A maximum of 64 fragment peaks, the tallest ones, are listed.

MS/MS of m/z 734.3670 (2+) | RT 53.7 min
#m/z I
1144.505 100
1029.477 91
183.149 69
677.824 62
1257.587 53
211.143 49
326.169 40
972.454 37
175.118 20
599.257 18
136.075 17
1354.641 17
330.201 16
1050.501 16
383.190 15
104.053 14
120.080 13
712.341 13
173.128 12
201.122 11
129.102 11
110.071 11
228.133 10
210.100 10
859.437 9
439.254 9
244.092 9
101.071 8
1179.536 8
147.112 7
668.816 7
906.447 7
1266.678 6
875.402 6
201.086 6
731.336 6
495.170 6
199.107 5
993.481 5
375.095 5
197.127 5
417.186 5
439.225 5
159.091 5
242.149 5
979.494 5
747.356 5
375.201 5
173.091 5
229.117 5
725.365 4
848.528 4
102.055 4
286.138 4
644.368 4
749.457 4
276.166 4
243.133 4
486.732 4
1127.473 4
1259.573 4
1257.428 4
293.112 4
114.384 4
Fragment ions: 136.075 (immonium Y), 175.118 (y1), 183.149 (a2), 201.122 (LD-CO internal), 211.143 (b2), 229.117 (LD internal), 276.166 (y2), 286.138 (LDG internal), 326.169 (PLD internal), 383.190 (PLDG internal), 439.225 (y3), 439.254 (b4), 486.732 (y7^2), 599.257 (y4), 668.816 (y11-H2O^2), 677.824 (y11^2), 712.341 (y5), 725.365 (p-H2O^2), 875.402 (y6), 972.454 (y7), 1029.477 (y8), 1127.473 (y9-NH3), 1144.505 (y9), 1257.587 (y10), 1354.641 (y11)
Plausible peptides:
#1 IPLDGPYLC(cam)YTR - near certain
Intensity explained: 71% | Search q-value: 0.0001 | Source protein: Aldehyde dehydrogenase, mitochondrial-like (LOC116289167, A0A6P8H691) | Location: 168-179 | Measured neutral mass: 1466.719 Da | Order not fixed by the main ion series: none

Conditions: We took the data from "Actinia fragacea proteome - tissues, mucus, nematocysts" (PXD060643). The specimen is from Actinia fragacea. Sample conditions: extract: SDT buffer protein extract, trypsin digest. Digest: trypsin. For these measurements the instrument was Q Exactive HF and fragmentation was done by HCD.